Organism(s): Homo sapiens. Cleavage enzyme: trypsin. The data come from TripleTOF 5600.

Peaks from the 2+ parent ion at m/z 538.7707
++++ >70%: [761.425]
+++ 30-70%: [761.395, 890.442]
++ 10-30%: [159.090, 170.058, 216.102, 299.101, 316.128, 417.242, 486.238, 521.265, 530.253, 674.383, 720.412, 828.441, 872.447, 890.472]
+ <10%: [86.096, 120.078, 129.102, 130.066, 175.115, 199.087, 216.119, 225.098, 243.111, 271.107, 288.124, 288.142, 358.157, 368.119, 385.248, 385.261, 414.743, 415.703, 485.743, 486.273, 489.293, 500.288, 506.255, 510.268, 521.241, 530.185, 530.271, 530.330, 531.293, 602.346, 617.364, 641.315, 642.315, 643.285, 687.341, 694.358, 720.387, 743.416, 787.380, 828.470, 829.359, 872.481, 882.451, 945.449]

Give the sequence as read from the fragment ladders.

The precursor sits at m/z 538.7707 with charge 2+, so the neutral mass is 1075.527 Da.

y ions, from the C-terminus, starting at water plus a proton (19.018):
y 417.242: +398.224 = a stretch of undetermined residues
y 530.330: +113.088 = L/I
y 617.364: +87.034 = S
y 674.383: +57.019 = G
y 761.425: +87.042 = S
y 890.472: +129.047 = E
Subtract the last y ion from the whole peptide (MH+): 186.06 = W

Sequence with mass gaps: WESGSL[398.224]. Read L as L or I.

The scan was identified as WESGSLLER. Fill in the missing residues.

Gap 398.224 -> LER (398.228)
Whole peptide: calculated 1075.530 Da, measured 1075.527.

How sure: 99%
Ion assignments:
immonium L/I 86.096
immonium W 159.090
b2 316.128
y3 417.242
p-NH3++ 530.253
y4 530.330
y5 617.364
y6 674.383
y7-H2O 743.416
y7 761.425
y8-H2O 872.447
y8 890.472